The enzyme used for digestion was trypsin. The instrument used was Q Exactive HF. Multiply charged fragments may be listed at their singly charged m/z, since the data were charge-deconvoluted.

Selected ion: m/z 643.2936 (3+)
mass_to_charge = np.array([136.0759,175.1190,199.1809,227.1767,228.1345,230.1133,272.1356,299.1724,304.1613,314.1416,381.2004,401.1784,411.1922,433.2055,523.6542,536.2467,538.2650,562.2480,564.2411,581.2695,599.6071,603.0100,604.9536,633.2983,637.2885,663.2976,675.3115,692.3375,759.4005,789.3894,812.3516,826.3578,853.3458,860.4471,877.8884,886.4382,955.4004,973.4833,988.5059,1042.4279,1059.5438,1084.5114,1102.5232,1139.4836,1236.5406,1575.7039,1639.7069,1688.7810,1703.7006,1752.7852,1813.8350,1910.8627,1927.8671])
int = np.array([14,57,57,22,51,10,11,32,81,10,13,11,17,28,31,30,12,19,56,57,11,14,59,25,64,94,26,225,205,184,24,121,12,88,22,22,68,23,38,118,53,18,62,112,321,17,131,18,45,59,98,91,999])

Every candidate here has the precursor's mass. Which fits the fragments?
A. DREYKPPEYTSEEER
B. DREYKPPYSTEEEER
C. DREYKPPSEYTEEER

Candidate C.

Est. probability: 99%
Matched peaks:
1927.8671	precursor+
1236.5406	y10+
692.3375	b5+
789.3894	b6+
1639.7069	y13-NH3+
826.3578	y6+
1042.4279	y8+
1139.4836	y9+
663.2976	y5+
304.1613	y2+
955.4004	y7+
637.2885	precursor-H2O+++
1102.5232	b9+
604.9536	y14+++
175.1190	y1+
564.2411	b4+
536.2467	a4+
433.2055	y3+
675.3115	b5-NH3+
633.2983	b10++
973.4833	b8+
886.4382	b7+
562.2480	y4+
1084.5114	b9-H2O+
136.0759	immonium Y
272.1356	b2+
401.1784	b3+